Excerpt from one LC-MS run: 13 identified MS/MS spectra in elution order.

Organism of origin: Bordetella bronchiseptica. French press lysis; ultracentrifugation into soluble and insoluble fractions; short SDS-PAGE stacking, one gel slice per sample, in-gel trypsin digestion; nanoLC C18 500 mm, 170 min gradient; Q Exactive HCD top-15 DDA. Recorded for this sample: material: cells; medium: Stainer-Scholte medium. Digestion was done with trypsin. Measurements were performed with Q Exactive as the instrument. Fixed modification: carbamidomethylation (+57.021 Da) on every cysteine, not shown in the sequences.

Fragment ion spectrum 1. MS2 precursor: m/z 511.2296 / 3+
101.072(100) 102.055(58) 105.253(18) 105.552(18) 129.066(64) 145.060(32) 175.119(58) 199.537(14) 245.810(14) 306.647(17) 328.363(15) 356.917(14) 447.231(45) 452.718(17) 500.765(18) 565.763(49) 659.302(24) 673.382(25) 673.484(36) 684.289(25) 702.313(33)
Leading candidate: GASGEPERGEDNSAR
P(correct): 90%
Other candidates: none found
Precursor error: +0.7 ppm
Peak labels: 101.07 a2; 129.07 b2; 102.06 E immonium; 175.12 y1; 565.76 y10++; 447.23 y4; 702.31 y13++; 145.06 internal-SG; 452.72 y8++

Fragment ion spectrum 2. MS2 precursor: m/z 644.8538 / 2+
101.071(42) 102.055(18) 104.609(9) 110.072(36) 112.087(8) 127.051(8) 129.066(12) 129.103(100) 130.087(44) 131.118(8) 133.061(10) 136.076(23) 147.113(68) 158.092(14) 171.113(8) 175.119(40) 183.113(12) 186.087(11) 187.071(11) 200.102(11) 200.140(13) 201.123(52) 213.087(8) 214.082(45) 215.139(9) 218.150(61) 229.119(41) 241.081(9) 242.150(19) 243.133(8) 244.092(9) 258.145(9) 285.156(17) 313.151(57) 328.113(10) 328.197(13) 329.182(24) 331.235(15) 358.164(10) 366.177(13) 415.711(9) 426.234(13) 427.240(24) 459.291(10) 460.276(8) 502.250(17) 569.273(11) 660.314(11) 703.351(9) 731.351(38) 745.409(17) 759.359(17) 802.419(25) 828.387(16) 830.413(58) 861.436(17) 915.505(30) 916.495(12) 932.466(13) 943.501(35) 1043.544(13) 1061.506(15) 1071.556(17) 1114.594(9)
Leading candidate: PRENYAVLQAK
P(correct): 99%
Other candidates: none found
Precursor error: -0.4 ppm
Peak labels: 129.10 y1-H2O; 147.11 y1; 218.15 y2; 830.41 b7; 201.12 y2-NH3; 130.09 y1-NH3; 101.07 Q immonium; 731.35 b6; 943.50 b8; 915.51 a8; 802.42 a7; 329.18 y3-NH3; 136.08 Y immonium; 102.06 E immonium; 1071.56 b9; 328.20 y3-H2O; 366.18 b6++; 200.14 y2-H2O; 660.31 b5; 459.29 y4; 703.35 a6; 415.71 b7++; 112.09 R-NH3 immonium
Likely also present: VEEAGNTEEALK (2+, m/z 645.31): 229.12 b2; 331.24 y3; 358.16 b3; 460.28 y4; 861.44 y8; 932.47 y9; 1061.51 y10

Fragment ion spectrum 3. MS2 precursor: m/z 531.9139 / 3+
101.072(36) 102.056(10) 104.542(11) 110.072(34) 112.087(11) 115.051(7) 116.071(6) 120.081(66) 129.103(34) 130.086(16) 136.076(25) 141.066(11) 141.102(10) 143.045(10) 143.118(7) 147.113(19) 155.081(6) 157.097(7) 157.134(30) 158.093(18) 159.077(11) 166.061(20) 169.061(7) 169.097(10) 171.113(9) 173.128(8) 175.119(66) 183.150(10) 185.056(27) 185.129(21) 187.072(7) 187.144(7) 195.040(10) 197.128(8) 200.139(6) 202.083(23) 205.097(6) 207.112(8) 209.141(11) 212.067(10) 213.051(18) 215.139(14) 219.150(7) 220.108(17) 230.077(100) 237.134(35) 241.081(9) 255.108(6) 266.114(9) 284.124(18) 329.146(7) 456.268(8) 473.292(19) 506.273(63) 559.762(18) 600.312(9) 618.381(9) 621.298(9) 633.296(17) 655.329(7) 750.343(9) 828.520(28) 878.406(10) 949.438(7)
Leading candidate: DNVFGSQEEDAARR
P(correct): 90%
Other candidates: none found
Precursor error: +1.2 ppm
Peak labels: 230.08 b2; 120.08 F immonium; 175.12 y1; 101.07 Q immonium; 202.08 a2; 473.29 y4; 213.05 b2-NH3; 559.76 y10++; 158.09 y1-NH3; 633.30 y11++; 112.09 R-NH3 immonium; 212.07 b2-H2O; 102.06 E immonium; 456.27 y4-NH3; 329.15 b3
Likely also present: LAQEDPSFR (2+, m/z 531.76): 185.13 b2; 506.27 y4; 621.30 y5; 750.34 y6; 878.41 y7; 949.44 y8

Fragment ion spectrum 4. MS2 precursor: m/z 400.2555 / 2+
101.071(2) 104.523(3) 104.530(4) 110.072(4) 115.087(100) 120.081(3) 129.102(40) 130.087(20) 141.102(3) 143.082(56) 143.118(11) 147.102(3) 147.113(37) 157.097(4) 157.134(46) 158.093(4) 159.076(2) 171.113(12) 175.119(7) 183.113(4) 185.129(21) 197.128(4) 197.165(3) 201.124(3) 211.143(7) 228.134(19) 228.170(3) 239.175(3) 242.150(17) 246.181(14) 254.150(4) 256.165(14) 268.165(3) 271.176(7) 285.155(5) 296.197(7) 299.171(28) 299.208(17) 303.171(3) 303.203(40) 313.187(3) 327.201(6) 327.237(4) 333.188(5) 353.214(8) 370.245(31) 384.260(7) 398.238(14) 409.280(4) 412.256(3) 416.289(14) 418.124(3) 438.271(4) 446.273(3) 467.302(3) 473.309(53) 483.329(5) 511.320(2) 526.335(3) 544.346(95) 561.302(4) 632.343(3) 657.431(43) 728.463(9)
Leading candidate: AALAGLGVK
P(correct): 99%
Other candidates: none found
Precursor error: +0.1 ppm
Peak labels: 115.09 a2; 544.35 y6; 143.08 b2; 473.31 y5; 157.13 internal-AL-CO; 657.43 y7; 303.20 y3; 129.10 y1-H2O; 147.11 y1; 299.17 internal-AGLG; 185.13 internal-AL; 130.09 y1-NH3; 228.13 internal-GLG; 299.21 a4; 242.15 internal-LAG; 246.18 y2; 416.29 y4; 256.17 b3; 171.11 internal-GL; 143.12 internal-GL-CO; 728.46 y8; 327.20 b4; 157.10 internal-GV; 313.19 internal-ALAG; 228.17 a3

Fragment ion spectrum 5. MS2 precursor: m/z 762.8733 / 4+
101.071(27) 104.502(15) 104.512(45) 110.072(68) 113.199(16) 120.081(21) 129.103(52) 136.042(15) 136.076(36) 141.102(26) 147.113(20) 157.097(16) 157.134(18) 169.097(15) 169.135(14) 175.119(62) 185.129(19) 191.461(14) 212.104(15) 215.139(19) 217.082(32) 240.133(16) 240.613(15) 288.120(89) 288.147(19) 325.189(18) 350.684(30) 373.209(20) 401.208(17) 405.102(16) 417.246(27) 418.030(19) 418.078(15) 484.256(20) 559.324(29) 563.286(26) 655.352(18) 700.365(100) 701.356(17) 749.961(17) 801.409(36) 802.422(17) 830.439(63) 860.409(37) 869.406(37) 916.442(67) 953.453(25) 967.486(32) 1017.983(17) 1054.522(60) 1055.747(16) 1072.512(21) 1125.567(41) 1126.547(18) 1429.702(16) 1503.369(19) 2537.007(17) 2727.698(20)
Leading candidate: AM(+15.99)EHGHVIVVHHTDSAPAAGVDTPADLER
P(correct): 90%
Other candidates: none found
Precursor error: +4.0 ppm
Peak labels: 700.37 y6; 110.07 H immonium; 916.44 y8; 175.12 y1; 1054.52 y10-H2O; 129.10 internal-GV-CO; 1125.57 y11-H2O; 860.41 b16-H2O++; 869.41 b16++; 801.41 y7; 217.08 internal-TD; 350.68 y6++; 417.25 y3; 141.10 internal-AP-CO; 563.29 y11-H2O++; 953.45 b18++; 1072.51 y10; 1126.55 y11-NH3; 401.21 y7++; 240.13 internal-APA; 157.10 internal-GV; 169.10 internal-AP

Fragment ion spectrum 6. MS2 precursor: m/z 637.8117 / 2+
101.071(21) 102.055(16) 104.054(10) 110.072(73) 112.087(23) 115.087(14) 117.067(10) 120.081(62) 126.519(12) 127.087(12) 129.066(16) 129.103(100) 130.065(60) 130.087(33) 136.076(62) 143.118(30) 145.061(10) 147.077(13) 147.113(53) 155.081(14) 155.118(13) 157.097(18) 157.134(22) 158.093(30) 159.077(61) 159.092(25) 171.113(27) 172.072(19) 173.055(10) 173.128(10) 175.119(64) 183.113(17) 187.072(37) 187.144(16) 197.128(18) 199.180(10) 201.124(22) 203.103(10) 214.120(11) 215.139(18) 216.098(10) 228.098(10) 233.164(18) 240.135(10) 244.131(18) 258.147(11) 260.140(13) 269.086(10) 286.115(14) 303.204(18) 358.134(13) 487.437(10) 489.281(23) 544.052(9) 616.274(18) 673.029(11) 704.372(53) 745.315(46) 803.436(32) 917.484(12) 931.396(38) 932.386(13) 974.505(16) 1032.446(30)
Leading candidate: DANGNVSQWGVK
P(correct): 99%
Other candidates: none found
Precursor error: +2.9 ppm
Peak labels: 129.10 y1-H2O; 159.08 a2; 704.37 y6; 147.11 y1; 187.07 b2; 130.09 y1-NH3; 803.44 y7; 159.09 W immonium; 489.28 y4; 101.07 Q immonium; 303.20 y3; 974.51 y9; 286.12 internal-NGN; 358.13 b4; 917.48 y8

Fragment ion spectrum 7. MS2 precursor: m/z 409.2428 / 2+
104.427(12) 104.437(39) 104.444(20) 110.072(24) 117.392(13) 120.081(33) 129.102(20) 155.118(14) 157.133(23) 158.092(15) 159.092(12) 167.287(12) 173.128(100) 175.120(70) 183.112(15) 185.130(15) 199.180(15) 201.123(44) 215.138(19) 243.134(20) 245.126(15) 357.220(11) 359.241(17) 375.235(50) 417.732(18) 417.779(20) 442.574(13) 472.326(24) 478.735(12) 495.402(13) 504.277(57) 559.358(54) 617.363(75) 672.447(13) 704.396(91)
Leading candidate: LSLELSR
P(correct): 99%
Other candidates: none found
Precursor error: +0.6 ppm
Peak labels: 173.13 a2; 704.40 y6; 617.36 y5; 175.12 y1; 504.28 y4; 375.24 y3; 201.12 b2; 243.13 internal-LE; 215.14 internal-LE-CO; 245.13 y2-NH3; 183.11 b2-H2O; 158.09 y1-NH3

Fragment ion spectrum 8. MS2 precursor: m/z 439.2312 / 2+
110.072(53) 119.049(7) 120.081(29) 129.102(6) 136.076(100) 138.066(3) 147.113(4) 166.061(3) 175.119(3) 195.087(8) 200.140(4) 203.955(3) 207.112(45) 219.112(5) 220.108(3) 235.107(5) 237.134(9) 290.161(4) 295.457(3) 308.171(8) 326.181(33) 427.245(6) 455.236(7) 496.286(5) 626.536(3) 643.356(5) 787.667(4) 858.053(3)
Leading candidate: AYFAVHGL
P(correct): 90%
Other candidates: none found
Precursor error: -1.8 ppm
Peak labels: 136.08 Y immonium; 110.07 H immonium; 207.11 a2; 326.18 y3; 120.08 F immonium; 237.13 internal-VH; 195.09 internal-HG; 308.17 y3-H2O; 643.36 y6; 235.11 b2; 219.11 internal-FA; 496.29 y5

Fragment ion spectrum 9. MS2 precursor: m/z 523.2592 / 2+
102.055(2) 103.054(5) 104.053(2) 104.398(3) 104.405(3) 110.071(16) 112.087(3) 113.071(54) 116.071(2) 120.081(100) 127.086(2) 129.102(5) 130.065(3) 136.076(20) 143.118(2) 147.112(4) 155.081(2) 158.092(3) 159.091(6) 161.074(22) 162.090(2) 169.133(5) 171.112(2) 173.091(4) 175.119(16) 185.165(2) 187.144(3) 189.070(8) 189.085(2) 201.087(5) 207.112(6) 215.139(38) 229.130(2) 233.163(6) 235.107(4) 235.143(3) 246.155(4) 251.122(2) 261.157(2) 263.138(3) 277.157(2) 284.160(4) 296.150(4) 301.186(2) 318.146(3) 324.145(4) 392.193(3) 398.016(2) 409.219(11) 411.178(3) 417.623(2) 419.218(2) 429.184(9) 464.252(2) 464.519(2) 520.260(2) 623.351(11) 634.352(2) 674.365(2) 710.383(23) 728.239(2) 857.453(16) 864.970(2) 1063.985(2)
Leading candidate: GMFSTLYAR
P(correct): 99%
Other candidates: none found
Precursor error: -2.3 ppm
Peak labels: 120.08 F immonium; 215.14 internal-TL; 710.38 y6; 161.07 a2; 136.08 Y immonium; 175.12 y1; 857.45 y7; 623.35 y5; 409.22 y3; 189.07 b2; 207.11 internal-FS-CO; 235.11 internal-FS; 246.16 y2; 392.19 y3-NH3; 112.09 R-NH3 immonium; 158.09 y1-NH3; 187.14 internal-TL-CO; 104.05 M immonium; 229.13 y2-NH3; 277.16 internal-LY

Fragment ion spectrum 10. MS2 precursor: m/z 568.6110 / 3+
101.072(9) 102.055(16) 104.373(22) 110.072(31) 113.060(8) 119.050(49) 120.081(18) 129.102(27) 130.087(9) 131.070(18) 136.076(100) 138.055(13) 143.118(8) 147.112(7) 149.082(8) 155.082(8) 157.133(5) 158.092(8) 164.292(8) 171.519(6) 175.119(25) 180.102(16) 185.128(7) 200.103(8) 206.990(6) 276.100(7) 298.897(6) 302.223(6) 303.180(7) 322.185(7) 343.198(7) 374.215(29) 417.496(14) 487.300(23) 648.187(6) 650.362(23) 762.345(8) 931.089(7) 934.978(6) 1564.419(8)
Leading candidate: YGFHGLSYEYIAQR
P(correct): 90%
Other candidates: none found
Precursor error: +0.5 ppm
Peak labels: 136.08 Y immonium; 110.07 H immonium; 374.22 y3; 175.12 y1; 650.36 y5; 487.30 y4; 120.08 F immonium; 102.06 E immonium; 101.07 Q immonium; 200.10 internal-AQ; 158.09 y1-NH3; 303.18 y2; 185.13 internal-IA; 157.13 internal-IA-CO

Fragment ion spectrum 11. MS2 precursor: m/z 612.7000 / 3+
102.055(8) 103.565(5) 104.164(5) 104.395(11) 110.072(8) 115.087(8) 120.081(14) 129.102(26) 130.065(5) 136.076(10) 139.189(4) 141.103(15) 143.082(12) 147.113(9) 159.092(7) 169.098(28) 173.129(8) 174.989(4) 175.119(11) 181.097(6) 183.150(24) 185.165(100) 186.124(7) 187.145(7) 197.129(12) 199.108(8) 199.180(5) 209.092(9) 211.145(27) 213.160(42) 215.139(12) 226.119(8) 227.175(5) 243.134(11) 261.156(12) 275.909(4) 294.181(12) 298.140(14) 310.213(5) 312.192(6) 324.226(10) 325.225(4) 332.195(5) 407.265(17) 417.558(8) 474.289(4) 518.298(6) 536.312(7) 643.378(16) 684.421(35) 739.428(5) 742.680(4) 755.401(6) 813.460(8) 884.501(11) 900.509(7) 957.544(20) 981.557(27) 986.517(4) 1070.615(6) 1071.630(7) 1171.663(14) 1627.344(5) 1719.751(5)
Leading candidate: VIEPLITLGKEPTLANK
P(correct): 99%
Other candidates: none found
Precursor error: +0.7 ppm
Peak labels: 185.17 a2; 213.16 b2; 129.10 y1-H2O; 957.54 y9; 643.38 y6; 1171.66 y11; 294.18 internal-PTL-H2O; 261.16 y2; 324.23 internal-PLI; 147.11 y1; 102.06 E immonium; 900.51 y8; 1070.62 y10; 755.40 y7-NH3; 312.19 internal-PTL; 332.20 y3; 739.43 y14-NH3++

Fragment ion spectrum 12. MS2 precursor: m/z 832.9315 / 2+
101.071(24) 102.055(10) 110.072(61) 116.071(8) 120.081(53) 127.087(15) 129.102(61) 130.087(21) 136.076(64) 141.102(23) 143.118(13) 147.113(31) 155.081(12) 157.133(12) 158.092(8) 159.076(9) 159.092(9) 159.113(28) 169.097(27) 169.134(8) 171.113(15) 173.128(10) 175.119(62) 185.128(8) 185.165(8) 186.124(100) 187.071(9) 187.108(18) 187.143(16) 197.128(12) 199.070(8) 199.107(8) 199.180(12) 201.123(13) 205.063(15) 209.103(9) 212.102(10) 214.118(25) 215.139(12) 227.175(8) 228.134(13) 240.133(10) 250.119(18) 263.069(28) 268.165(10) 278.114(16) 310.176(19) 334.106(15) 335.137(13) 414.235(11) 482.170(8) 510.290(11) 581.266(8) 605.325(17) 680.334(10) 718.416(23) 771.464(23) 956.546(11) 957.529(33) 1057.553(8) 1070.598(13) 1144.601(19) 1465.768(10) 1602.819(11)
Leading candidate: NYGM(+15.99)LIGEPTAELIK
P(correct): 99%
Other candidates: none found
Precursor error: -0.4 ppm
Peak labels: 136.08 Y immonium; 129.10 y1-H2O; 957.53 y9; 147.11 y1; 771.46 y7; 130.09 y1-NH3; 250.12 a2; 278.11 b2; 335.14 b3; 1070.60 y10; 102.06 E immonium; 482.17 b4
Likely also present: NVSDGIAHVHASFNNTIITITDR (3+, m/z 832.43): 175.12 y1; 214.12 b2; 605.33 y5; 718.42 y6; 1465.77 y13; 1602.82 y14

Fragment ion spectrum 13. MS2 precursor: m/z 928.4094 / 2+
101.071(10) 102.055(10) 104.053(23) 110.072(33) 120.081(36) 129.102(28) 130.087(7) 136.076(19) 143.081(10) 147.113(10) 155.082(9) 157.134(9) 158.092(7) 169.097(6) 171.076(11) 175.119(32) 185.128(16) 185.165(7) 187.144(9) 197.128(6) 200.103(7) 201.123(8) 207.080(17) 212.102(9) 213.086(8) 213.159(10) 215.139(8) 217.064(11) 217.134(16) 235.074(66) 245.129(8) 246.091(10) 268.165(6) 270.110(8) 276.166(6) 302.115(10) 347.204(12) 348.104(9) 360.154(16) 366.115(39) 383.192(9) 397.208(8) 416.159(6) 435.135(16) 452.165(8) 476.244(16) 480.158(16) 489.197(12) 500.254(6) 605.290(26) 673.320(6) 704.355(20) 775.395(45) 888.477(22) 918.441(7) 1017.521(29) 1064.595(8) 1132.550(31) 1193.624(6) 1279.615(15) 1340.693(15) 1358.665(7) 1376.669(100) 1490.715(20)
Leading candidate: M(+15.99)SMNPFDEIAVEEATR
P(correct): 99%
Other candidates: none found
Precursor error: -4.6 ppm
Peak labels: 1376.67 y12; 235.07 b2; 775.40 y7; 366.12 b3; 120.08 F immonium; 175.12 y1; 1132.55 y10; 1017.52 y9; 605.29 y5; 104.05 M immonium; 888.48 y8; 704.36 y6; 1490.72 y13; 207.08 a2; 480.16 b4; 476.24 y4; 360.15 internal-PFD; 217.13 internal-PF-CO; 185.13 internal-IA; 1279.62 y11; 489.20 internal-PFDE; 347.20 y3; 171.08 b2-CH4SO; 217.06 b2-H2O; 302.12 b3-CH4SO; 246.09 internal-MN; 102.06 E immonium; 348.10 b3-H2O; 212.10 internal-NP; 157.13 internal-IA-CO; 245.13 internal-PF; 452.17 a4; 158.09 y1-NH3; 1358.67 y12-H2O; 416.16 b4-CH4SO; 500.25 y9-H2O++; 276.17 y2; 673.32 internal-PFDEIA